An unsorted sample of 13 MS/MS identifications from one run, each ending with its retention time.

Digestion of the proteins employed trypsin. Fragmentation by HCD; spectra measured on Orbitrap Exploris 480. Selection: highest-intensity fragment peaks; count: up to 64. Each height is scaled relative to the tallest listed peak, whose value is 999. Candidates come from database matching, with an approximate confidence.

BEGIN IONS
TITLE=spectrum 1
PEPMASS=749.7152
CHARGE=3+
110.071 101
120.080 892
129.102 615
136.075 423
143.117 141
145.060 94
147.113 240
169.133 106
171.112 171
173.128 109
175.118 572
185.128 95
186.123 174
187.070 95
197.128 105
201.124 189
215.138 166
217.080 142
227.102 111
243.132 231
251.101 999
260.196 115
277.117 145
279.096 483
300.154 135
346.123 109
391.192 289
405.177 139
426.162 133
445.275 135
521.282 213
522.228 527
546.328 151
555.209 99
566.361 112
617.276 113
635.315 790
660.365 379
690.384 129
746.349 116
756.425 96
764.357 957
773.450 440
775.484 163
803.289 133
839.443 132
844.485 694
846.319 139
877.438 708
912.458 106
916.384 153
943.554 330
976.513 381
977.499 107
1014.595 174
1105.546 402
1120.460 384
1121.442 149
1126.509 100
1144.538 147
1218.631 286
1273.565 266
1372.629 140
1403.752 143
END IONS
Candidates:
1. SGETEDTTIADLAVALNTGQIK, confident, 99%
Ion assignments:
y(1)-18	129.102
b(2)	145.060
y(1)	147.113
y(2)	260.196
internal IAD	300.154
internal TED	346.123
y(4)	445.275
y(5)	546.328
y(6)	660.365
y(7)-17	756.425
y(7)	773.450
y(8)	844.485
b(9)-18	916.384
y(9)	943.554
y(10)	1014.595
b(11)	1120.460
Retention time: 50.8 min

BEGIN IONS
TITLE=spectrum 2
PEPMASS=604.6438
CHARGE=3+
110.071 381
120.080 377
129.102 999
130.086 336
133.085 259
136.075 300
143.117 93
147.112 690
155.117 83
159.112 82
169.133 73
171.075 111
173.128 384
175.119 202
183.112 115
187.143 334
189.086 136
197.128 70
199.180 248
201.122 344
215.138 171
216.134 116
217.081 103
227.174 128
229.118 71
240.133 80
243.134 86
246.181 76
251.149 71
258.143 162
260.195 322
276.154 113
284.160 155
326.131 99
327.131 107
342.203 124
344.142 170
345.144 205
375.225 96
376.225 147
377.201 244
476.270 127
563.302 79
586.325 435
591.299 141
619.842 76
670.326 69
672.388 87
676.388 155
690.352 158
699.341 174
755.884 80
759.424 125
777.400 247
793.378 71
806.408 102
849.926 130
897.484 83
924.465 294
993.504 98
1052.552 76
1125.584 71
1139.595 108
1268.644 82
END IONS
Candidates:
1. LSTLEESKFSVDVTEK, confident, 99%
Ion assignments:
immonium F	120.080
y(1)-18	129.102
y(1)-17	130.086
y(1)	147.112
a(2)	173.128
b(2)-18	183.112
b(2)	201.122
y(2)-18	258.143
y(2)	276.154
b(3)-18	284.160
y(3)	377.201
y(4)	476.270
y(5)	591.299
y(12)^2+	699.341
y(13)^2+	755.884
y(7)	777.400
y(14)^2+	806.408
y(15)^2+	849.926
y(8)	924.465
y(9)	1052.552
y(10)	1139.595
y(11)	1268.644
Retention time: 33.5 min

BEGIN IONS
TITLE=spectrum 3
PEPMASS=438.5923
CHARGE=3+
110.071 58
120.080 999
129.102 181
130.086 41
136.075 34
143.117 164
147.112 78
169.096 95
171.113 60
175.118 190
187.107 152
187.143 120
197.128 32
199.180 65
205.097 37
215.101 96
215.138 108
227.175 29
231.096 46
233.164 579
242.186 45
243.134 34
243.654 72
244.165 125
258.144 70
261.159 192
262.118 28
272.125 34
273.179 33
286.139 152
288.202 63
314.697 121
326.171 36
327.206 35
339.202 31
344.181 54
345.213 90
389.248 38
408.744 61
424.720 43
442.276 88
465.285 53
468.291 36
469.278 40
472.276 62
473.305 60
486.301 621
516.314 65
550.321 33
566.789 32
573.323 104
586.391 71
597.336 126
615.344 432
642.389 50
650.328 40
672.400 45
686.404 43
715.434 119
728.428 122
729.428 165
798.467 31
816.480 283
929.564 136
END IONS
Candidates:
1. VDGIITEIKTPK, confident, 99%
Ion assignments:
y(1)-18	129.102
y(1)-17	130.086
y(1)	147.112
a(2)	187.107
b(2)	215.101
y(2)	244.165
b(3)	272.125
y(3)-18	327.206
y(3)	345.213
y(7)^2+	408.744
y(8)^2+	465.285
y(4)	473.305
y(5)	586.391
y(6)	715.434
y(7)-18	798.467
y(7)	816.480
y(8)	929.564
Retention time: 31.8 min

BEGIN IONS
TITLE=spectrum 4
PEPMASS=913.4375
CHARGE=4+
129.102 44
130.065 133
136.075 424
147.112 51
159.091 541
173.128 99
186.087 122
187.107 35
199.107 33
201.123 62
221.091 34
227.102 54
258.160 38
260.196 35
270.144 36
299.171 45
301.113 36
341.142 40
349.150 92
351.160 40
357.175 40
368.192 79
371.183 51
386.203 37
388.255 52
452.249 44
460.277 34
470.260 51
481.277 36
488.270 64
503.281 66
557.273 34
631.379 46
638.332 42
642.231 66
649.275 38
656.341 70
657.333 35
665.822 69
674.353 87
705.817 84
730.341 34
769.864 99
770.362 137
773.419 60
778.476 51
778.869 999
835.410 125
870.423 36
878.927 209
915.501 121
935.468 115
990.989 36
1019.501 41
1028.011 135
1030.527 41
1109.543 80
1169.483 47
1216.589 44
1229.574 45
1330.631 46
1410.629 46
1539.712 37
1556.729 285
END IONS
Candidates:
1. VSTSLWVNGESSWYGQLSIPENGEDHFKDQIK, confident, 99%
Ion assignments:
y(1)-18	129.102
immonium Y	136.075
y(1)	147.112
immonium W	159.091
internal SL-28	173.128
internal GQ	186.087
b(2)	187.107
internal PE-28	199.107
internal SL	201.123
internal YG	221.091
internal PE	227.102
y(2)	260.196
b(3)-18	270.144
internal GQL	299.171
internal NGE	301.113
internal PEN	341.142
internal YGQ	349.150
b(4)-18	357.175
internal GQLS	386.203
y(3)	388.255
a(5)	460.277
b(5)-18	470.260
b(5)	488.270
y(4)	503.281
y(14)^3+	557.273
y(5)	631.379
internal PENGED	642.231
b(6)-18	656.341
y(11)^2+	665.822
b(6)	674.353
y(12)^2+	730.341
y(13)-18^2+	769.864
y(13)-17^2+	770.362
b(7)	773.419
y(13)^2+	778.869
y(14)^2+	835.410
y(15)^2+	878.927
y(7)	915.501
y(16)^2+	935.468
y(17)-17^2+	990.989
y(18)-17^2+	1019.501
y(18)^2+	1028.011
y(8)	1030.527
y(19)^2+	1109.543
y(10)	1216.589
b(12)-18	1229.574
y(11)	1330.631
y(13)-17	1539.712
y(13)	1556.729
Retention time: 45.7 min

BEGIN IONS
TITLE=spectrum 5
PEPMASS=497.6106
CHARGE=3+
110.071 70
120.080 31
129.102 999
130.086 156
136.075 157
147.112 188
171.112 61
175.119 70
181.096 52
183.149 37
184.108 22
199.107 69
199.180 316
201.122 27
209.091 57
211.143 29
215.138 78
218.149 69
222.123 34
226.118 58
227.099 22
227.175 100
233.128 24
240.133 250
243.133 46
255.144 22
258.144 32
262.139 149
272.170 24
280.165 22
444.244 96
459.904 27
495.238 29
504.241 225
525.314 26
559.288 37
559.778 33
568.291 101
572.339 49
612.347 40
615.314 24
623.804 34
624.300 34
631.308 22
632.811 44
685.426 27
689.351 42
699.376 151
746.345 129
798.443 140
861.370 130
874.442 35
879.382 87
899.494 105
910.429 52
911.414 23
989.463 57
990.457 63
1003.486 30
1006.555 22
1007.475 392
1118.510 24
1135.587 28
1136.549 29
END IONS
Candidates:
1. NKIESAYIKPEAK, confident, 99%
Ion assignments:
y(1)-18	129.102
y(1)-17	130.086
immonium Y	136.075
y(1)	147.112
y(2)-17	201.122
y(2)	218.149
b(2)-17	226.118
y(4)	444.244
y(5)	572.339
y(6)	685.426
y(9)	1006.555
y(10)	1135.587
Retention time: 19.9 min

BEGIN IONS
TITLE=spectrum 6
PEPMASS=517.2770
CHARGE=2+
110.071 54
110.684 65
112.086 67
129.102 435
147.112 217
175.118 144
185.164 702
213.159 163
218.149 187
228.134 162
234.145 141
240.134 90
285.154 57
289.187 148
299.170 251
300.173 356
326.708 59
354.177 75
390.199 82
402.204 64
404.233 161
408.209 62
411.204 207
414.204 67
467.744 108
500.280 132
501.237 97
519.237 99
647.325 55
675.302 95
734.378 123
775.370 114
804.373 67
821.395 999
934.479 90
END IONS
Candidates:
1. VISSKENEK, confident, 99%
Ion assignments:
y(1)-18	129.102
y(1)	147.112
a(2)	185.164
b(2)	213.159
y(3)	390.199
y(7)-18^2+	402.204
y(7)^2+	411.204
y(8)^2+	467.744
y(4)-18	501.237
y(4)	519.237
y(5)	647.325
y(6)	734.378
y(7)-17	804.373
y(7)	821.395
y(8)	934.479
Retention time: 1.5 min

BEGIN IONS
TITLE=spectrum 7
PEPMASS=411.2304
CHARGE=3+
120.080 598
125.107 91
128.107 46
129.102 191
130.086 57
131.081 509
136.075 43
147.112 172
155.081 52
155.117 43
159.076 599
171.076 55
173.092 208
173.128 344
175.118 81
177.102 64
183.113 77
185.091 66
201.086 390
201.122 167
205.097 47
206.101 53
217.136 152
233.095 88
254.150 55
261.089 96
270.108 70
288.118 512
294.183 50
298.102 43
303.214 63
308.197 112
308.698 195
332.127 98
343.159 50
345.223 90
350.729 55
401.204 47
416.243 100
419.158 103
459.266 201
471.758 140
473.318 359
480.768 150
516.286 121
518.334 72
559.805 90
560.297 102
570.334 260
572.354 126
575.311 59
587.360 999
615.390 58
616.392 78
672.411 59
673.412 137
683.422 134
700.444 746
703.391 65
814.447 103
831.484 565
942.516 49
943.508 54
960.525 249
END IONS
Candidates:
1. LSAEMLNGIRK, confident, 99%
Ion assignments:
y(1)-18	129.102
y(1)-17	130.086
internal SA-28	131.081
y(1)	147.112
internal SA	159.076
internal AE-28	173.092
a(2)	173.128
b(2)-18	183.113
internal AE	201.086
b(2)	201.122
internal EM-28	233.095
b(3)-18	254.150
internal EM	261.089
internal SAE-18	270.108
internal SAE	288.118
y(5)^2+	294.183
y(2)	303.214
internal AEM	332.127
y(6)^2+	350.729
b(4)	401.204
y(7)^2+	416.243
internal SAEM	419.158
y(8)-18^2+	471.758
y(4)	473.318
y(8)^2+	480.768
y(9)^2+	516.286
y(10)^2+	559.805
y(5)-17	570.334
y(5)	587.360
y(6)-17	683.422
y(6)	700.444
y(7)-17	814.447
y(7)	831.484
y(8)-18	942.516
y(8)-17	943.508
y(8)	960.525
Retention time: 29.8 min

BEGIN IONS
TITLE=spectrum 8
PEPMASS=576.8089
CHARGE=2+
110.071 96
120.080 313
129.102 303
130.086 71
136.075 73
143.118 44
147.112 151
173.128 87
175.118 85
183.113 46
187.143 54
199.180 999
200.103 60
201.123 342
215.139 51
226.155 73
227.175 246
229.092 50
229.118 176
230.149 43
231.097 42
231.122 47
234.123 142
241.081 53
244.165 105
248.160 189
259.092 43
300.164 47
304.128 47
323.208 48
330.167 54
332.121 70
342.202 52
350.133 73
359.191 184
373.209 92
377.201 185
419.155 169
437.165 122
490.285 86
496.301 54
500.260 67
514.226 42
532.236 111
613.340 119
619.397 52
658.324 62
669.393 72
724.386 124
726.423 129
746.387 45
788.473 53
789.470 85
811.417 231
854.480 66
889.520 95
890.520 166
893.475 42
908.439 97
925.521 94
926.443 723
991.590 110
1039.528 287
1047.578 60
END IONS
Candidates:
1. ILDSFSIETK, confident, 99%
Ion assignments:
immonium F	120.080
y(1)-18	129.102
y(1)-17	130.086
y(1)	147.112
internal SI-28	173.128
internal SI-18	183.113
a(2)	199.180
internal SI	201.123
b(2)	227.175
internal LD	229.118
y(2)-18	230.149
internal ET	231.097
y(2)	248.160
internal SIE	330.167
internal DSF-18	332.121
b(3)	342.202
internal DSF	350.133
y(3)-18	359.191
y(3)	377.201
internal DSFS	437.165
y(4)	490.285
y(6)	724.386
y(7)	811.417
y(8)-18	908.439
y(8)	926.443
y(9)	1039.528
Retention time: 36.2 min

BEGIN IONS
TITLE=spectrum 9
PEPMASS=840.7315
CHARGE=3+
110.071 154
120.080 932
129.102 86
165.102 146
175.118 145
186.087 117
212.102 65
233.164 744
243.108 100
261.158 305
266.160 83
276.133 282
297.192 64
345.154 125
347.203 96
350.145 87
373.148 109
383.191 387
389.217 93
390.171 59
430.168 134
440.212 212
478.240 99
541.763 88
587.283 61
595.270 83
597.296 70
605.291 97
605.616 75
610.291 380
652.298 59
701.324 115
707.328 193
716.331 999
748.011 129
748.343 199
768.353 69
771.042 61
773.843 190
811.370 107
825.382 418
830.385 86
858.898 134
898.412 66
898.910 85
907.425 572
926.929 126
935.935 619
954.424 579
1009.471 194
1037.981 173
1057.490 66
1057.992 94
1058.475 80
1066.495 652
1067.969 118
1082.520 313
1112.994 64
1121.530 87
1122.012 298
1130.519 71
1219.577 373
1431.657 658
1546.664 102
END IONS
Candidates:
1. IFQGGFGPGLDPDHKEGGNSYATR, confident, 99%
Ion assignments:
immonium H	110.071
immonium F	120.080
y(3)-18^2+	165.102
y(1)	175.118
internal QG	186.087
internal GPG	212.102
a(2)	233.164
internal QGG	243.108
b(2)	261.158
internal HK	266.160
internal FQ	276.133
y(3)	347.203
internal PDH	350.145
internal PGLD	383.191
b(3)	389.217
internal PDHK	478.240
y(10)^2+	541.763
internal PGLDPD	595.270
y(5)	597.296
y(11)^2+	610.291
y(13)-18^2+	707.328
y(13)^2+	716.331
y(7)	768.353
y(14)^2+	773.843
y(8)	825.382
y(15)^2+	830.385
y(16)^2+	858.898
y(17)-18^2+	898.412
y(17)-17^2+	898.910
y(17)^2+	907.425
y(18)-18^2+	926.929
y(18)^2+	935.935
y(9)	954.424
y(19)^2+	1009.471
y(20)^2+	1037.981
y(21)-18^2+	1057.490
y(21)-18^2+ 13C	1057.992
y(21)^2+	1066.495
y(10)	1082.520
y(22)-17^2+	1122.012
y(22)^2+	1130.519
y(11)	1219.577
y(13)	1431.657
Retention time: 32.3 min

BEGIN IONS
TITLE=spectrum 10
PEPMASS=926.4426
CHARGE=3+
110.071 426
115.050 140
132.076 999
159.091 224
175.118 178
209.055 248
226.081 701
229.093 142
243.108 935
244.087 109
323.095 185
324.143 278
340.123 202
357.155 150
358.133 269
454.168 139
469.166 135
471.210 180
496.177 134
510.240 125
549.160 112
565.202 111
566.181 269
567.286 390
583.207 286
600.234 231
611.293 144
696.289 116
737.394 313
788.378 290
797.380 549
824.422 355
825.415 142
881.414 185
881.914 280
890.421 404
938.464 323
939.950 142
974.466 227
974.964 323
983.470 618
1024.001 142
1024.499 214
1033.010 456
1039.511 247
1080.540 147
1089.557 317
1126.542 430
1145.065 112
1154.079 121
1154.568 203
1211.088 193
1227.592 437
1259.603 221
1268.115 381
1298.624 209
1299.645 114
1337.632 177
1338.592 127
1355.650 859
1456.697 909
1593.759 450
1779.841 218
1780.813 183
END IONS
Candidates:
1. NQNNELVSVWHTGATSTNSGISSAFR, confident, 99%
Ion assignments:
immonium H	110.071
immonium W	159.091
y(1)	175.118
b(2)-17	226.081
internal NN	229.093
b(2)	243.108
internal WH	324.143
b(3)-17	340.123
internal NNE	358.133
b(4)-17	454.168
internal SVWH	510.240
y(5)	567.286
b(5)-17	583.207
b(5)	600.234
b(6)-17	696.289
y(7)	737.394
y(16)-18^2+	788.378
y(16)^2+	797.380
y(8)	824.422
b(8)-18	881.414
y(17)-17^2+	881.914
y(17)^2+	890.421
y(9)	938.464
y(18)^2+	939.950
y(19)-18^2+	974.466
y(19)-17^2+	974.964
y(19)^2+	983.470
y(20)-18^2+	1024.001
y(20)-17^2+	1024.499
y(20)^2+	1033.010
y(10)	1039.511
y(21)-18^2+	1080.540
y(11)	1126.542
y(22)-18^2+	1145.065
y(23)^2+	1211.088
y(12)	1227.592
y(24)-17^2+	1259.603
y(24)^2+	1268.115
y(13)	1298.624
y(14)-18	1337.632
y(14)	1355.650
y(15)	1456.697
y(16)	1593.759
y(17)	1779.841
Retention time: 41.1 min

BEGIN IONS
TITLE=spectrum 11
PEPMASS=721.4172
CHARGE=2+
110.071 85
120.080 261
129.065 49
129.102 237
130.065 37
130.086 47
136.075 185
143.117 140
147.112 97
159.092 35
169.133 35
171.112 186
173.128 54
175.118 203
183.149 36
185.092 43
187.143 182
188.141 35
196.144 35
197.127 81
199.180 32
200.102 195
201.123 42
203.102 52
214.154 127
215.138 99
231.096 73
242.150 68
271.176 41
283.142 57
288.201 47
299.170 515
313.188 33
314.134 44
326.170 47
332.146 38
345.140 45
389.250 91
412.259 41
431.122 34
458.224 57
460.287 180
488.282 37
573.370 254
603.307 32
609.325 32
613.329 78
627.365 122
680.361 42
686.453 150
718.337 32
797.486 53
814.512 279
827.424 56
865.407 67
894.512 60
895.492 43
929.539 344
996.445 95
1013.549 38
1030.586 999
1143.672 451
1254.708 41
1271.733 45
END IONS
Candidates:
1. VAQITDQIIATIR, confident, 99%
Ion assignments:
a(2)	143.117
b(2)	171.112
y(1)	175.118
internal IT-28	187.143
internal IT-18	197.127
internal AQ	200.102
internal QI-28	214.154
internal IT	215.138
internal QI	242.150
a(3)	271.176
y(2)	288.201
b(3)	299.170
internal AQI	313.188
internal TDQ	345.140
y(3)	389.250
b(4)	412.259
internal QITD	458.224
y(4)	460.287
y(5)	573.370
y(11)-18^2+	627.365
y(6)	686.453
y(7)-17	797.486
y(7)	814.512
y(8)	929.539
y(9)	1030.586
y(10)	1143.672
y(11)-17	1254.708
y(11)	1271.733
Retention time: 44.0 min

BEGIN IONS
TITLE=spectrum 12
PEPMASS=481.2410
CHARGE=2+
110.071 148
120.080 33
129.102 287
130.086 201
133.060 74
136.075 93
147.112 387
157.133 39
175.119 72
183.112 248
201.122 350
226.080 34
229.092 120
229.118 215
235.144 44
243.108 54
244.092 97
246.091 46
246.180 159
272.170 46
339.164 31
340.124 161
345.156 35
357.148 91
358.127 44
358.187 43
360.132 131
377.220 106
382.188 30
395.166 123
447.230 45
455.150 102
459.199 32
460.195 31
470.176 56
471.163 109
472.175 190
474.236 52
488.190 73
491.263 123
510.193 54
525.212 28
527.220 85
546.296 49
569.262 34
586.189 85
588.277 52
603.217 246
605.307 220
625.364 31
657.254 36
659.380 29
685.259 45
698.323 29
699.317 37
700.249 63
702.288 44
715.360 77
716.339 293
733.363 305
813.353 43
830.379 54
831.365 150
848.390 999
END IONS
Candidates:
1. IDQNNMVK, confident, 99%
Ion assignments:
y(1)-18	129.102
y(1)-17	130.086
y(1)	147.112
a(2)	201.122
internal NN	229.092
b(2)	229.118
internal QN	243.108
internal DQ	244.092
internal NM	246.091
y(2)	246.180
b(3)-18	339.164
internal NMV	345.156
internal QNN	357.148
internal NNM	360.132
y(3)	377.220
internal NNMV	459.199
internal DQNN	472.175
y(4)-17	474.236
internal QNNM	488.190
y(4)	491.263
y(5)-17	588.277
y(5)	605.307
y(6)-17	716.339
y(6)	733.363
y(7)-18	830.379
y(7)-17	831.365
y(7)	848.390
Retention time: 17.4 min

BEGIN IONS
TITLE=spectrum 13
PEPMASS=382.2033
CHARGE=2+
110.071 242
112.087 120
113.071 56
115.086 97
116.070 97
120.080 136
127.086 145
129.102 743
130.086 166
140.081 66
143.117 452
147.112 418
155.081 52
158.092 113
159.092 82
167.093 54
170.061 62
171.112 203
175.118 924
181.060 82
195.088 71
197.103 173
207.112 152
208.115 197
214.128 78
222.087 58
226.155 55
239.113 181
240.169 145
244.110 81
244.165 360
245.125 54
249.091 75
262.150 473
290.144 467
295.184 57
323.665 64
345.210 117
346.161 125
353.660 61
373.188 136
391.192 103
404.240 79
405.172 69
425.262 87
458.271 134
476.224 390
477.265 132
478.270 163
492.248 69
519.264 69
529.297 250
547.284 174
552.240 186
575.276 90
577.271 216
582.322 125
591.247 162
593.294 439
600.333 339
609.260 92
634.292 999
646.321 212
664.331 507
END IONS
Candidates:
1. VATM(+15.99)TPK, confident, 99%
Ion assignments:
y(1)-18	129.102
y(1)-17	130.086
a(2)	143.117
y(1)	147.112
b(2)	171.112
y(2)-18	226.155
y(2)	244.165
y(6)-18^2+	323.665
y(3)	345.210
y(4)	492.248
y(5)-64	529.297
y(5)	593.294
y(6)-64	600.333
y(6)-18	646.321
y(6)	664.331
Retention time: 11.1 min